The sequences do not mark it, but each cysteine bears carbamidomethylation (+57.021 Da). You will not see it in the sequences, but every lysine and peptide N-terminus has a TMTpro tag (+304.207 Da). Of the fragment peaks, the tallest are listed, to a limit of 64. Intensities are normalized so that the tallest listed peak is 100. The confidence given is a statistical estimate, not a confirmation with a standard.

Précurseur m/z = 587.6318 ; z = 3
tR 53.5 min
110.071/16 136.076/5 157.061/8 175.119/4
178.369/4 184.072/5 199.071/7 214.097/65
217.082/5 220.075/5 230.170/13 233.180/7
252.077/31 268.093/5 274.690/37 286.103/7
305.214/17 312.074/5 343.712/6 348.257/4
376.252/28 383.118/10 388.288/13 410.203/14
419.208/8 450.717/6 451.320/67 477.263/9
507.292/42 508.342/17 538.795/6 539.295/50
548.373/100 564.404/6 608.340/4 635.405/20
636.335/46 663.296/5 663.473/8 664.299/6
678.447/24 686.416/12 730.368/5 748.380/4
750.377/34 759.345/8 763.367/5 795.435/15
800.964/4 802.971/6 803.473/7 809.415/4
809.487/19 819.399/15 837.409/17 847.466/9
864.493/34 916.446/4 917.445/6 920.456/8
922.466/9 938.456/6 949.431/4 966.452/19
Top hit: AMENSECSPK
Match probability: 99%
Precursor error: +0.3 ppm
Bond coverage: 9 of 9
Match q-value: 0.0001
Species: Mus musculus
Observed mass: 1759.874 Da
Matched peaks:
451.32	y1 +K
548.37	y2 +P
274.69	y2 2+
635.41	y3 +S
795.44	y4 +C
376.25	b1 +A
507.29	b2 +M
636.34	b3 +E
750.38	b4 +N
837.41	b5 +S
966.45	b6 +E
819.40	b5-H2O
949.43	b6-NH3
348.26	a1
608.34	a3
809.42	a5
938.46	a6
199.07	SE-H2O internal
217.08	SE internal
305.21	cleaved tag

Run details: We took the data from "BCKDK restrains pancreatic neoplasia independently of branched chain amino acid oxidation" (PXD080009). Sample species: Mus musculus. Conditions of this sample: material: pancreas tissue; extract: phosphopeptide enrichment (Fe-NTA). The enzyme used for digestion was trypsin. Which instrument and fragmentation? Orbitrap Fusion Lumos and HCD.